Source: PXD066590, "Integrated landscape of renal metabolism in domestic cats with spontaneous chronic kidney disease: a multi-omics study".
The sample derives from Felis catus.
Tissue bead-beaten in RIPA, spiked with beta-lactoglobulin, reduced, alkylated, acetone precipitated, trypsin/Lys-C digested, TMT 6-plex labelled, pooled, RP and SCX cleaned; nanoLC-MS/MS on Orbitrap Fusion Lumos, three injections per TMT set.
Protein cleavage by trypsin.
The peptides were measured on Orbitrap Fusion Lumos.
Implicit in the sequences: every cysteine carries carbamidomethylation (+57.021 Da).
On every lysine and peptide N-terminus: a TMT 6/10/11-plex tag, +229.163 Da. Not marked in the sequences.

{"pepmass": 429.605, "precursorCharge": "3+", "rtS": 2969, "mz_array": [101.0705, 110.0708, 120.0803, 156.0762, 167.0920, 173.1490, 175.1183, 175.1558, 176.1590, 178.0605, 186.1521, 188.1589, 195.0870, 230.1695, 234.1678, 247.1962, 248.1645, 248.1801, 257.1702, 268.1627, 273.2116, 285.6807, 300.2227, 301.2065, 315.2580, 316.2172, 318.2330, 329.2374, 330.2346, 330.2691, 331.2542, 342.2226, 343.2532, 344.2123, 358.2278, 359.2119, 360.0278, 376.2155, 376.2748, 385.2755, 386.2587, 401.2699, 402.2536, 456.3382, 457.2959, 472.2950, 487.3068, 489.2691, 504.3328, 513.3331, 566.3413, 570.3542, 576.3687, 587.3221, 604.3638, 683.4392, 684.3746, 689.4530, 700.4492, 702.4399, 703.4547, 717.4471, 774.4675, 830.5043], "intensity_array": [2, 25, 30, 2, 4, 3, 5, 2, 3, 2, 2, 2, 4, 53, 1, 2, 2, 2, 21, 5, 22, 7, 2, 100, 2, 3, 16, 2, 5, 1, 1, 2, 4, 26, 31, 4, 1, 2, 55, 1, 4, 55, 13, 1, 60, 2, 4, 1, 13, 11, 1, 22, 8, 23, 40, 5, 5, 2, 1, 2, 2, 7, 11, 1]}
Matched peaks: 376.2748: y1 +K, 513.3331: y2 +H, 257.1702: y2 2+, 570.3542: y3 +G, 285.6807: y3 2+, 683.4392: y4 +L, 342.2226: y4 2+, 830.5043: y5 +F, 472.2950: y6 2+ +L, 344.2123: b1 +N, 457.2959: b2 +L, 604.3638: b3 +F, 717.4471: b4 +L, 774.4675: b5 +G, 316.2172: a1, 576.3687: a3, 689.4530: a4, 167.0920: int(GH-CO), 195.0870: int(GH), 110.0708: immonium H, 120.0803: immonium F, 230.1695: tag ion
Best hit: NLFLGHK (0.99)
Molecular formula: C55[13C]8H101N13[15N]2O13; Intensity explained: 53%; Bonds covered: 6 of 6; Residues the ladder does not order: none